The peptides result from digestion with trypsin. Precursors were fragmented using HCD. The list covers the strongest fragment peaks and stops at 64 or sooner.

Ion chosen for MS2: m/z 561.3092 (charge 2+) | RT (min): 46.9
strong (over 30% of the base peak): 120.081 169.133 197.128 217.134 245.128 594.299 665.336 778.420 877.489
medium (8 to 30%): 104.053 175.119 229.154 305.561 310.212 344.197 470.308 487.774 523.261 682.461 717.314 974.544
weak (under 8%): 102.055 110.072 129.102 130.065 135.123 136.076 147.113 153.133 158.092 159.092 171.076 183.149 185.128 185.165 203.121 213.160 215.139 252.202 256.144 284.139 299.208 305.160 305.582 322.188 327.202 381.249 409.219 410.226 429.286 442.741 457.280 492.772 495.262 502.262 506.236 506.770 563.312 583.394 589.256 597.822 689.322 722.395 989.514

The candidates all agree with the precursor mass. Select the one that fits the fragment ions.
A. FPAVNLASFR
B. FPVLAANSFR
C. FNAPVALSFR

FPVLAANSFR, choice B.

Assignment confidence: confident
Fragment annotation: 175.119 -> y1, 322.188 -> y2, 409.219 -> y3, 523.261 -> y4, 594.299 -> y5, 665.336 -> y6, 778.420 -> y7, 877.489 -> y8, 974.544 -> y9, 487.774 -> y9 2+, 245.128 -> b2, 344.197 -> b3, 457.280 -> b4, 158.092 -> y1-NH3, 305.160 -> y2-NH3, 506.236 -> y4-NH3, 217.134 -> a2, 429.286 -> a4, 169.133 -> PV-CO internal, 185.128 -> LA internal, 185.165 -> VL-CO internal, 197.128 -> PV internal, 213.160 -> VL internal, 310.212 -> PVL internal, 381.249 -> PVLA internal, 120.081 -> imm F